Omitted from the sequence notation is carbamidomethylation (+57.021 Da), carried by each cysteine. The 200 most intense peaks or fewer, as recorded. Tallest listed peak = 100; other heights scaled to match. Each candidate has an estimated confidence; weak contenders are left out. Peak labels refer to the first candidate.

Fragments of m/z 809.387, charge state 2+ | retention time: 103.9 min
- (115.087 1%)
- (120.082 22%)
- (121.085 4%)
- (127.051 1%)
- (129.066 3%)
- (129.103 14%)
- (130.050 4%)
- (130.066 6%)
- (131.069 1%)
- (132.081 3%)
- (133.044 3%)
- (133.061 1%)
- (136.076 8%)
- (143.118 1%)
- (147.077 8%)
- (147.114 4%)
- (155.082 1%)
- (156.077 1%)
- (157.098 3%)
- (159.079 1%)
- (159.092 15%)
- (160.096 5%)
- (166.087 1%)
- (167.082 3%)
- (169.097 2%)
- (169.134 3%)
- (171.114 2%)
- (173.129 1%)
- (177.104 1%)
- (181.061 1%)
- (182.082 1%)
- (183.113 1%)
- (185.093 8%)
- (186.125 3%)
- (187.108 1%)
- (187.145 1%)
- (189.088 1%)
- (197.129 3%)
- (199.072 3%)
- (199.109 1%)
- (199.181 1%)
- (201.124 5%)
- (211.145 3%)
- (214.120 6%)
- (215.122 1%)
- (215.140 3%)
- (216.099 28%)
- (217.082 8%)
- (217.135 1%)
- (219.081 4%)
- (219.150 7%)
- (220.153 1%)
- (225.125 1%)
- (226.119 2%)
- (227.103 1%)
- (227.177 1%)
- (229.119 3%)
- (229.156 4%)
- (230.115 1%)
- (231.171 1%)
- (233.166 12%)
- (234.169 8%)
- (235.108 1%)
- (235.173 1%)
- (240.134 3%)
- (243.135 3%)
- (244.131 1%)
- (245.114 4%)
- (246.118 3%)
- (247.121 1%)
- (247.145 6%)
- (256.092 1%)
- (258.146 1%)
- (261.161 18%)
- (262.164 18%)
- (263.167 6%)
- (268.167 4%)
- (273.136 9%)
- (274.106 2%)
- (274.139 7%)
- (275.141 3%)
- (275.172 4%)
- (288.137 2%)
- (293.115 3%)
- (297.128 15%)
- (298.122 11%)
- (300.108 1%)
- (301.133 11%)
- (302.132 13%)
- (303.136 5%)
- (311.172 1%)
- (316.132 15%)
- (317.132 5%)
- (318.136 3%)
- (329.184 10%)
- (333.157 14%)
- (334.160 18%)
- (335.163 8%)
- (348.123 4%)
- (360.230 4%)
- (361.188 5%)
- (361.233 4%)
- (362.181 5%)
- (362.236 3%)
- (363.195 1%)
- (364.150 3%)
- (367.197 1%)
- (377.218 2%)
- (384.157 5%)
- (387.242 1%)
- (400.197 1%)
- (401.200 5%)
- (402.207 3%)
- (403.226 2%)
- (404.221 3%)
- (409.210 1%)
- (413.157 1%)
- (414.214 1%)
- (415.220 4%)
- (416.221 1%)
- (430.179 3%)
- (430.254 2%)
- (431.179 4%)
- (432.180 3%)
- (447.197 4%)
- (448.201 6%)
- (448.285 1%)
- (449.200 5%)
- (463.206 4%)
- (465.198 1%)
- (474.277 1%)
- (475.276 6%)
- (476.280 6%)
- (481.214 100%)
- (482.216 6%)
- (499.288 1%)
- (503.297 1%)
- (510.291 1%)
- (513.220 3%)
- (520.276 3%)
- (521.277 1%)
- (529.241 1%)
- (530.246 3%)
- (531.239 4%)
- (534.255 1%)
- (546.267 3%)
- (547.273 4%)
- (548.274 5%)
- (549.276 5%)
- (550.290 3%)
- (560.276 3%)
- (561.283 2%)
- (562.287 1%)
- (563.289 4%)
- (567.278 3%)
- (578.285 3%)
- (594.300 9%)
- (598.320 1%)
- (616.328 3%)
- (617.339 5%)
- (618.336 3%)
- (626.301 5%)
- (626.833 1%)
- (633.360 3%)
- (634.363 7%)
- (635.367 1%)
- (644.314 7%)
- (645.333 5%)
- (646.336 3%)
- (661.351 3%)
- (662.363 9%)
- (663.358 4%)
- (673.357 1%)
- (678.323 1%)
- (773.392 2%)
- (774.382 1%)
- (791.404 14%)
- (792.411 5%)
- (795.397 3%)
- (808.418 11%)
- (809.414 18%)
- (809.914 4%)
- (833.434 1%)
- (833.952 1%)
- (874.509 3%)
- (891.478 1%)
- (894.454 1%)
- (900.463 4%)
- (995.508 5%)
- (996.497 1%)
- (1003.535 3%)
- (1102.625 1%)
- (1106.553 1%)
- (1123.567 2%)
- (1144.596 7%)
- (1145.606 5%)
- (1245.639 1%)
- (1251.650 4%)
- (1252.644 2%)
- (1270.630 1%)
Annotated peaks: 120.082 [F immonium] | 121.085 [F immonium iso1] | 129.066 [y1-H2O+] | 130.050 [y1-NH3+] | 136.076 [Y immonium] | 147.077 [y1+] | 189.088 [a2+] | 199.072 [b2-H2O+] | 217.082 [b2+] | 258.146 [y2-NH3+] | 275.172 [y2+] | 348.123 [b3+] | 567.278 [y4+] | 795.397 [y6+] | 894.454 [y7+] | 995.508 [y8+] | 1123.567 [y9+] | 1270.630 [y10+]
Likeliest peptide: TDMFQTVDLYEKQ, high
Mods: none; Calculated monoisotopic mass: 1616.7392 Da; Intensity explained: 9%; Bond coverage: 9 of 12; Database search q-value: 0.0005; Precursor neutral mass: 1616.759 Da; Cleavage: one end was not made by the enzyme; Order not shown by the fragments: T1-D2, D8-L9, Y10-E11

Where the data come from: Taxon: Nematostella vectensis. The sample: material: whole polyps (3 females pooled); strain: North Carolina population; treatment: control (20 °C, normal conditions). For digestion, trypsin was used. The measurements used Q Exactive as the mass spectrometer and HCD for fragmentation.